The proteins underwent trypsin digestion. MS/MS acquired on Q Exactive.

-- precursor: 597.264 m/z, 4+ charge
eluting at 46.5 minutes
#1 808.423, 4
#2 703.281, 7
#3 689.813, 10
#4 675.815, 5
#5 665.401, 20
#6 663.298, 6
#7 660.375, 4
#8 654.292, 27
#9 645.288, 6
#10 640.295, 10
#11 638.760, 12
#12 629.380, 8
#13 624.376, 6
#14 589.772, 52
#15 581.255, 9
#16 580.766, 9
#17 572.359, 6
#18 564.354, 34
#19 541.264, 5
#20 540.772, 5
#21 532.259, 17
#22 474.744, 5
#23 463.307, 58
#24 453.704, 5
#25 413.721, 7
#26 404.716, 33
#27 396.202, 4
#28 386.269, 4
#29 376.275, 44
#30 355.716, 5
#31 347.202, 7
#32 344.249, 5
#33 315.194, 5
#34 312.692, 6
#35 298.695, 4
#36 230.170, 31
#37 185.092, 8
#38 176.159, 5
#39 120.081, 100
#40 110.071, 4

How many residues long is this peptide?
Residues: 16.

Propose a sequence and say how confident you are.
  [TMT6plex]-RTHS[Phospho]DAS[Phospho]DDEAFTTSK[TMT6plex] - near certain

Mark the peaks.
[(110.071, "imm(H)"), (120.081, "imm(F)"), (230.170, "tag ion"), (312.692, "b3++"), (347.202, "b4-H3PO4++"), (376.275, "y1"), (386.269, "b1"), (404.716, "b5-H3PO4++"), (453.704, "b5++"), (463.307, "y2"), (564.354, "y3"), (624.376, "b3"), (638.760, "b9-H3PO4++"), (665.401, "y4"), (703.281, "b10-H3PO4++"), (808.423, "b5-H3PO4")]

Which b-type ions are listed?
b1, b3 and b5.

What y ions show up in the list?
y1, y2, y3 and y4.